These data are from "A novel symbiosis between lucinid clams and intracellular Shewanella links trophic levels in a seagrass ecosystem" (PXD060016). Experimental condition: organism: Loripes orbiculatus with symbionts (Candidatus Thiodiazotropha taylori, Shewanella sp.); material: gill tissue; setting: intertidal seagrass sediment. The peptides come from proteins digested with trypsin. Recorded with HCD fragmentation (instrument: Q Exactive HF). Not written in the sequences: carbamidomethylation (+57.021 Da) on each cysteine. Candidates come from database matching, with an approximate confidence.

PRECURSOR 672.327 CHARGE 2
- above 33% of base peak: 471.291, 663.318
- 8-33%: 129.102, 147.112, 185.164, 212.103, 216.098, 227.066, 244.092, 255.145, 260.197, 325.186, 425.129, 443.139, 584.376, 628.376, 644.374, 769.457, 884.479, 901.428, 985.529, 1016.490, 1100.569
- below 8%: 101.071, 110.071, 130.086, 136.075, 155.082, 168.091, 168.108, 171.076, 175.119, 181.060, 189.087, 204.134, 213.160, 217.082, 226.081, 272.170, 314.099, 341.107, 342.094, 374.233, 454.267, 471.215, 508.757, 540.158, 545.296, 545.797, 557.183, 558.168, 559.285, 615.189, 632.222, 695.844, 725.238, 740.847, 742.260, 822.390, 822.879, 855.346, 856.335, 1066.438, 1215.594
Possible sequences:
- EDNTDGQIPNIK, very strong
Matched intensity: 62%
Backbone bonds with an ion: 8 of 11
From protein: Molybdopterin-dependent oxidoreductase (JAY77_12555, A0A9E4TT71)
Residues the ladder does not order: E1-N3, P9-N10
Peak labels:
y1 +K 147.112
y2 +I 260.197
y4 +PN 471.291
y5 +I 584.376
y7 +GQ 769.457
y8 +D 884.479
y9 +T 985.529
b6 632.222
y1-H2O 129.102
y1-NH3 130.086
y4-NH3 454.267
b2-H2O 227.066
b3-H2O 341.107
b3-NH3 342.094
b4-NH3 443.139
b5-H2O 557.183
b5-NH3 558.168
b6-NH3 615.189
b7-H2O 742.260
b8-H2O 855.346
b8-NH3 856.335
b10-H2O 1066.438
a2 217.082
precursor-H2O²⁺ 663.318
internal PN 212.103
internal NT 216.098
internal IPN 325.186
immonium Q 101.071